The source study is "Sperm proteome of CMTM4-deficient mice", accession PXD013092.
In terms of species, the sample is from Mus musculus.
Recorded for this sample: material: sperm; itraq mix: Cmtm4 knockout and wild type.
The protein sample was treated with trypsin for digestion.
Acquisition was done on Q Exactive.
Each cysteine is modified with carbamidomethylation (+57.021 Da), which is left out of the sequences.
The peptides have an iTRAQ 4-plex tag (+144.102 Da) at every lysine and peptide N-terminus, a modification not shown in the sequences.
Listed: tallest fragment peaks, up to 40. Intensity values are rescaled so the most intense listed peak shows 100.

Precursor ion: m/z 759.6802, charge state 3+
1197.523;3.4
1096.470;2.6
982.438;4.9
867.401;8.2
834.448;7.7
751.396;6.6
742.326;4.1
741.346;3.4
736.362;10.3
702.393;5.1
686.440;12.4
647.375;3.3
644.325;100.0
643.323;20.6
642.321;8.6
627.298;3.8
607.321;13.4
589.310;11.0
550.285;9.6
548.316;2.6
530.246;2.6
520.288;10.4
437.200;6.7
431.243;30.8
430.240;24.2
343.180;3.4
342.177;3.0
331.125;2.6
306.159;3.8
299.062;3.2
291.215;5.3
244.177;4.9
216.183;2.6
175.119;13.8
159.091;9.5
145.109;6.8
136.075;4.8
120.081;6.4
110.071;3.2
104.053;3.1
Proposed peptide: VFESINMDTNDMWLMMR (99%)
Elemental formula: C95[13C]3H153N24[15N]O29S4
Species: Mus musculus
Residues the ladder does not order: F2-E3, I5-N6, M7-D8
Assigned peaks: 175.119 (y(1)); 306.159 (y(2)); 437.200 (y(3)); 550.285 (y(4)); 736.362 (y(5)); 867.401 (y(6)); 982.438 (y(7)); 1096.470 (y(8)); 1197.523 (y(9)); 244.177 (b(1)); 520.288 (b(3)); 607.321 (b(4)); 834.448 (b(6)); 589.310 (b(4)-H2O); 702.393 (b(5)-H2O); 216.183 (a(1)); 331.125 (int. DTN); 104.053 (imm. M); 120.081 (imm. F); 159.091 (imm. W); 145.109 (tag ion)